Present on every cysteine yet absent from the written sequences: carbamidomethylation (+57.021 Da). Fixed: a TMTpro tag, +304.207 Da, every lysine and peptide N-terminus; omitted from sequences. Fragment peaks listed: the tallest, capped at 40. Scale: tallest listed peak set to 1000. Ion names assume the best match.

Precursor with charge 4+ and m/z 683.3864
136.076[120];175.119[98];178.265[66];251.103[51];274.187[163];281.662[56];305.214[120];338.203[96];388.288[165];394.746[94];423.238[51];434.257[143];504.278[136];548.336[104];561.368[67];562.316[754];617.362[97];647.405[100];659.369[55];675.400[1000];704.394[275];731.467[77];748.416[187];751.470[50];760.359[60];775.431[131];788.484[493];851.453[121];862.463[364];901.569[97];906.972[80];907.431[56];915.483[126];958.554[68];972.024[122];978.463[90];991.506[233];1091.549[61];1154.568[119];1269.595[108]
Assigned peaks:
175.119 y1 +R
274.187 y2 +V
504.278 y4 +TE
617.362 y5 +L
704.394 y6 +S
775.431 y7 +A
862.463 y8 +S
991.506 y9 +E
1154.568 y10 +Y
1269.595 y11 +D
851.453 y12++ +K
915.483 y13++ +Q
972.024 y14++ +L
434.257 b1 +E
562.316 b2 +Q
675.400 b3 +I
788.484 b4 +L
901.569 b5 +L
731.467 b7++ +QK
906.972 y13-NH3++
647.405 a3
548.336 internal-KD
561.368 internal-QK
136.076 Y immonium
305.214 tag ion
Ranking:
* EQILLQKDYESASLTEVR | high
Mods: only the fixed ones; Monoisotopic mass: 2729.5097 Da; Precursor mass error: +2.5 ppm; Backbone bonds with an ion: 16 of 17; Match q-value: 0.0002; From protein: Alpha-actinin-2 (Actn2, Q9JI91); Residues: 421-438; Protein's organism: Mus musculus; Order not shown by the fragments: T15-E16

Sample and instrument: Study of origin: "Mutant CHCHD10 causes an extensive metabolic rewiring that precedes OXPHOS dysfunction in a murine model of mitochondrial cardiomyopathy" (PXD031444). organism=Mus musculus. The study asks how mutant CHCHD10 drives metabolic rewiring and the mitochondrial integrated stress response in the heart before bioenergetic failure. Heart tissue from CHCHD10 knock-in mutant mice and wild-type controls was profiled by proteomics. Digest: trypsin. Instrument: Orbitrap Fusion Lumos; fragmentation: HCD.